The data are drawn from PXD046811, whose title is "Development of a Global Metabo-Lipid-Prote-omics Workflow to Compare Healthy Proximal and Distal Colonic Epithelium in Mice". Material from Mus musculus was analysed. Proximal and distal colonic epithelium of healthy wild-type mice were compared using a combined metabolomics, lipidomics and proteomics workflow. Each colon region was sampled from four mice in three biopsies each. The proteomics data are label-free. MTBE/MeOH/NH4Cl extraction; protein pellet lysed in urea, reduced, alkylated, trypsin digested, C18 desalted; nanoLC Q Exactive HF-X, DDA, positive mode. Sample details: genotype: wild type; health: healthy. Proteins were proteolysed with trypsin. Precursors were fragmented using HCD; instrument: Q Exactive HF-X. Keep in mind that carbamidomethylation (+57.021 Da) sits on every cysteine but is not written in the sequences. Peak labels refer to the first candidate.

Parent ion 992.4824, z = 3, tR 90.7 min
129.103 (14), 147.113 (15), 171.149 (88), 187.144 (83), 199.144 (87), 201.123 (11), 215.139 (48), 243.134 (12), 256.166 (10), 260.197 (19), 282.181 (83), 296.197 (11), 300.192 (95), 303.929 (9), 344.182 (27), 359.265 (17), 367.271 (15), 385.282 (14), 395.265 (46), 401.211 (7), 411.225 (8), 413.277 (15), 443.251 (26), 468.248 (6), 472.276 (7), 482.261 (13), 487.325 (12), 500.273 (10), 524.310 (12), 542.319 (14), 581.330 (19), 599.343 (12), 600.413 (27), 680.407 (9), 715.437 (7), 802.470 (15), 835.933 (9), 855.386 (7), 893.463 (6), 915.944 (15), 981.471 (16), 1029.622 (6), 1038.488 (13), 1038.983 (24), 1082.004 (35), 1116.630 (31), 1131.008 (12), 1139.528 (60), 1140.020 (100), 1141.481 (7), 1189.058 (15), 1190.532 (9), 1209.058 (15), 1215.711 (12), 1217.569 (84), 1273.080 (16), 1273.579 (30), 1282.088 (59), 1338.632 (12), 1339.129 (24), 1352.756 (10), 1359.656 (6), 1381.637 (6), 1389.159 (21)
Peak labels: y1-H2O at 129.103, y1 at 147.113, a2 at 171.149, int TI-CO at 187.144, b2 at 199.144, int VT at 201.123, int TI at 215.139, int IE at 243.134, y2 at 260.197, b3-H2O at 282.181, b3 at 300.192, int TIE at 344.182, y3 at 359.265, a4 at 385.282, b4-H2O at 395.265, b4 at 413.277, int VTIE at 443.251, y4 at 487.325, b5-H2O at 524.310, b5 at 542.319, b6-H2O at 581.330, b6 at 599.343, y5 at 600.413, b7-H2O at 680.407, y6 at 715.437, y7 at 802.470, y15²⁺ at 835.933, y16²⁺ at 915.944, y17²⁺ at 981.471, y18²⁺ at 1038.488, y18²⁺ 13C at 1038.983, y19²⁺ at 1082.004, y10 at 1116.630, b21²⁺ at 1131.008, y20²⁺ at 1139.528, y20²⁺ 13C at 1140.020, y21²⁺ at 1189.058, y22-NH3²⁺ at 1209.058, y11 at 1215.711, y22²⁺ at 1217.569, y23-H2O²⁺ at 1273.080, y23-NH3²⁺ at 1273.579, y23²⁺ at 1282.088, y24²⁺ at 1338.632, y24²⁺ 13C at 1339.129, y12 at 1352.756, y25²⁺ at 1389.159
Potential peptides:
1. VVTIEGVDSNMCCGTHVSNLSDLQVIK, probability 99%
PTMs: only the fixed ones | Intensity explained: 91% | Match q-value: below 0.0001 | Neutral mass: 2974.425 Da